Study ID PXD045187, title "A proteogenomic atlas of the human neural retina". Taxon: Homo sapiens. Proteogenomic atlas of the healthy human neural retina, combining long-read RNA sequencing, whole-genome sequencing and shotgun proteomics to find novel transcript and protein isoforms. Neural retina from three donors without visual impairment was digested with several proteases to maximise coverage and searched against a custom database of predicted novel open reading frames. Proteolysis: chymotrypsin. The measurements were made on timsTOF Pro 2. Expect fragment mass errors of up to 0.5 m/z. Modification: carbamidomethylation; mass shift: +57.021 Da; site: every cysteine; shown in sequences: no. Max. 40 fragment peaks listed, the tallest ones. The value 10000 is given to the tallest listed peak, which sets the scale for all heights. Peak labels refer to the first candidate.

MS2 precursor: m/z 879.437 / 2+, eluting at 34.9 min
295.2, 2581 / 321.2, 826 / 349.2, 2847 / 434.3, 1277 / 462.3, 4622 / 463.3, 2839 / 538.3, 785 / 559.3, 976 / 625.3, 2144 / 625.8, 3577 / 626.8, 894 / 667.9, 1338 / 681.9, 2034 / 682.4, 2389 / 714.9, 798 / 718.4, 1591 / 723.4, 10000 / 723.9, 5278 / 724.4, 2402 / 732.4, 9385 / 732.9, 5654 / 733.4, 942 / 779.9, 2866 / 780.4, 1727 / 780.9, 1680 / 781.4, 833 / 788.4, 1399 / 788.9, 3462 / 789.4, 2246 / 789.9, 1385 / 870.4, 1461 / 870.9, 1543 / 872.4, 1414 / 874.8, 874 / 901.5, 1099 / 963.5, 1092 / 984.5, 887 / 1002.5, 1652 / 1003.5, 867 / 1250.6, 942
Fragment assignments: 295.2 (y2+); 349.2 (b3+); 462.3 (b4+); 559.3 (b5+); 625.3 (b11++); 732.4 (b13++); 321.2 (a3+); 434.3 (a4+); 788.9 (b14++ or y14-H2O++); 870.4 (precursor-H2O++)
Best hit: YGQLPKFQDGDLTLY, probability 99%
Modified residues: none
Share of listed intensity explained: 32%
Backbone bonds with an ion: 5 of 14
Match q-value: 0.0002
Source protein: Glutathione S-transferase P (GSTP1, P09211)
Order not shown by the fragments: Y1-Q3, K6-D11, L12-T13, L14-Y15